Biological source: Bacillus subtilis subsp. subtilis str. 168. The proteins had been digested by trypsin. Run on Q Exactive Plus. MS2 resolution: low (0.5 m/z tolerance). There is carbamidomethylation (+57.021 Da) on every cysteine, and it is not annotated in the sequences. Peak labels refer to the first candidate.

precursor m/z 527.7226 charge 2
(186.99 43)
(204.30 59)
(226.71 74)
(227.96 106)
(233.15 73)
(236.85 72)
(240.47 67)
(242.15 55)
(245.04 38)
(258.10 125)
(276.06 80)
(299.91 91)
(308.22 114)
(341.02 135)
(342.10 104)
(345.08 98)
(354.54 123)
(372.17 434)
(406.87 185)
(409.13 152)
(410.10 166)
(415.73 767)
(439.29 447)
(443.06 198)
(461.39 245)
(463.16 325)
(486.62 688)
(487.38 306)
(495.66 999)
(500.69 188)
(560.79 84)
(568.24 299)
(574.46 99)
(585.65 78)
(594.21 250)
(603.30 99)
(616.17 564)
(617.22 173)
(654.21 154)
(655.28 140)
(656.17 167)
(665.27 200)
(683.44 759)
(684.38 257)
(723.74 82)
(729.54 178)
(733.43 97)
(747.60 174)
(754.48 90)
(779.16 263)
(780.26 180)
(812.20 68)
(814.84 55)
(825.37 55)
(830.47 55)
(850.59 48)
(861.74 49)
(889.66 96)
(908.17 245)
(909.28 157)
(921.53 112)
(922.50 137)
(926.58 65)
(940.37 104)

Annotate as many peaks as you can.
- y2-18, 258.10
- y2, 276.06
- b3, 372.17
- y6(2+), 415.73
- y3, 439.29
- y4, 568.24
- b5, 616.17
- b5+i, 617.22
- y5-18, 665.27
- y5, 683.44
- y5+i, 684.38
- b6, 779.16
- y6-18, 812.20
- y6, 830.47
- b7, 908.17
- b7+i, 909.28

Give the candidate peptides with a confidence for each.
{"(pyro)-QLM(ox)DEYEK": 0.99}

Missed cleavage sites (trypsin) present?
No site was missed.